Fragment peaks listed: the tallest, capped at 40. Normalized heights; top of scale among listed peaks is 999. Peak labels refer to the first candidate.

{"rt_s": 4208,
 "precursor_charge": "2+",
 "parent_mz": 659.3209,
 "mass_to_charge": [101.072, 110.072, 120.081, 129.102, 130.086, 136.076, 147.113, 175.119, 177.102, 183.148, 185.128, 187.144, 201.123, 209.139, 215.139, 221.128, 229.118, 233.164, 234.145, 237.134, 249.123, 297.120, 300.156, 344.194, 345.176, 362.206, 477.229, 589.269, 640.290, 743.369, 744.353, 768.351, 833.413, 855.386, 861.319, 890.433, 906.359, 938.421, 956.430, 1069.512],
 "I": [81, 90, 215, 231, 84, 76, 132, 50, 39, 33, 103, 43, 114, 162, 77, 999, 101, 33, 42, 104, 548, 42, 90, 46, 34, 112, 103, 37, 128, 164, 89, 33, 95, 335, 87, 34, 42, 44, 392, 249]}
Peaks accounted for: 147.113: y1 +K, 234.145: y2 +S, 477.229: y4 +DQ, 640.290: y5 +Y, 768.351: y6 +Q, 855.386: y7 +S, 1069.512: y9 +LT, 249.123: b2 +TF, 362.206: b3 +L, 956.430: b8, 129.102: y1-H2O, 130.086: y1-NH3, 345.176: y3-NH3, 344.194: b3-H2O, 938.421: b8-H2O, 221.128: a2, 187.144: internal-LT-CO, 215.139: internal-LT, 101.072: Q immonium, 120.081: F immonium, 136.076: Y immonium
Assignment: TFLTSQYDQSK (99%)
Elemental formula: C58H88N14O21
Calculated mass: 1316.6248 Da
Share of listed intensity explained: 73%
Bonds covered: 9 of 10
Species: Saccharomyces cerevisiae
Measured neutral mass: 1316.627 Da
Specificity: one end was not made by the enzyme
Stretches of unproven order: T1-F2

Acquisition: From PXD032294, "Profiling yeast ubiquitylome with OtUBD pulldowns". Sample from Saccharomyces cerevisiae. Sample conditions: material: whole cell lysate, affinity pulldown eluate; medium: YPD; time: mid-exponential phase. Peptides were produced with trypsin as the protease. Source instrument: Q Exactive.